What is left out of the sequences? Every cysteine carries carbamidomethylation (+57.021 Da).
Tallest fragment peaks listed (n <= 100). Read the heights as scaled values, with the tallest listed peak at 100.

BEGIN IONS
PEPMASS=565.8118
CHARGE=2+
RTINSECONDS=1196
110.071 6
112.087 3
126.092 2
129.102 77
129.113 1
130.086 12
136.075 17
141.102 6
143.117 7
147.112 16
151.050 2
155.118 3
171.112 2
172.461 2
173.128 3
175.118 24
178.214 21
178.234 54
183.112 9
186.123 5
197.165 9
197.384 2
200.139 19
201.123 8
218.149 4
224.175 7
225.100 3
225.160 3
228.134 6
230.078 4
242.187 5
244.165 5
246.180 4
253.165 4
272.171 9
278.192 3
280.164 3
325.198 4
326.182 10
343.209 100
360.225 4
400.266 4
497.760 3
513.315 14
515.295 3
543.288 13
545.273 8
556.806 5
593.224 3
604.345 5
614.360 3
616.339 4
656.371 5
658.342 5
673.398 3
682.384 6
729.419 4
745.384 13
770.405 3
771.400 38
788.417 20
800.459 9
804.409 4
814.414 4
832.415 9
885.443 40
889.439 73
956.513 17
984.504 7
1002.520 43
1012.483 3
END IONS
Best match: KLGSSLSDPAR
Certainty: 0.99
Modifications: none
Chemical formula: C47H83N15O17
Calculated mass: 1129.6091 Da
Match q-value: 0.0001
Precursor neutral mass: 1129.609 Da
Order not fixed by the main ion series: S5-L6, S7-D8, P9-A10
Peaks accounted for: y3 343.209, y9 889.439, y10 1002.520, y1 175.118, b8 788.417, b10 956.513, y7 745.384, y3-NH3 326.182, y8 832.415, int. SL-H2O 183.112, int. SL 201.123, y5 545.273, int. LG-CO 143.117, y10-H2O 984.504, b2-H2O 224.175, b5-H2O^2+ 228.134, precursor-H2O^2+ 556.806, b2 242.187, y8-H2O 814.414, y3-H2O 325.198, b8-H2O 770.405, int. SL-CO 173.128, b2-NH3 225.160, immonium R-NH3 112.087, int. LG 171.112, immonium R 129.113

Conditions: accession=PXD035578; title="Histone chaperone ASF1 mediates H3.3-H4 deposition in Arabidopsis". The sample was taken from Arabidopsis thaliana. Sample details: strain: Col-0; method: IP-MS, 140 min gradient, Orbitrap. Digestion: trypsin. The fragments were produced by HCD.